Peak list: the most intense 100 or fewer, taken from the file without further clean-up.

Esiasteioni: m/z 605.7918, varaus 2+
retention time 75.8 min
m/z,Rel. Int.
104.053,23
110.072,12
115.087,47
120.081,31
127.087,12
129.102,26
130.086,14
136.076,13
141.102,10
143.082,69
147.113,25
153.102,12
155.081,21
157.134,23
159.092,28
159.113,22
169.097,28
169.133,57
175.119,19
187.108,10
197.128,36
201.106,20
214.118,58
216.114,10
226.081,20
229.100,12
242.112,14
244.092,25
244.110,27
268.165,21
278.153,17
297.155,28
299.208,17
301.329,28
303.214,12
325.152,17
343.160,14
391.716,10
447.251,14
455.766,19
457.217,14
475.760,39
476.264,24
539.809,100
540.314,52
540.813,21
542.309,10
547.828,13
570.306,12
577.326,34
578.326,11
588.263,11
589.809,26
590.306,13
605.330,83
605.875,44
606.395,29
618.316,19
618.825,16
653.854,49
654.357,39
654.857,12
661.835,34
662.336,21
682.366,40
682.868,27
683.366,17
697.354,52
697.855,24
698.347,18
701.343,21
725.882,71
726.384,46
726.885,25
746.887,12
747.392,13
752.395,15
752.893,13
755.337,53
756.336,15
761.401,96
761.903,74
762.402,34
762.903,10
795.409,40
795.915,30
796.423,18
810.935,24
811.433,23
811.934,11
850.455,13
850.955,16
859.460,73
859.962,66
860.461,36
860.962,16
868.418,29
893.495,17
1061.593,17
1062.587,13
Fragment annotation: immonium M at 104.05; immonium F at 120.08; y1-H2O at 129.10; y1-NH3 at 130.09; y1 at 147.11; b2-H2O at 226.08; b2 at 244.09; y2 at 278.15; b3-H2O at 325.15; b3 at 343.16; y7 at 755.34; y7 iso1 at 756.34; y8 at 868.42
Call: ENVLGSAFDMK (good)
Chemical formula: C52H83N13O18S; Theoretical neutral mass: 1209.5700 Da; Precursor mass error: -0.8 ppm; Taxon: Mus musculus

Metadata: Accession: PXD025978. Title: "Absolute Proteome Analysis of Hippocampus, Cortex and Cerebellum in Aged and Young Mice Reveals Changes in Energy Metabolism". Sample source (organism): Mus musculus. The sample: strain: C57BL/10J; extract: SDS lysate, MED FASP LysC and trypsin digest. The protease used was trypsin. MS2 spectra: HCD, acquired on Q Exactive HF.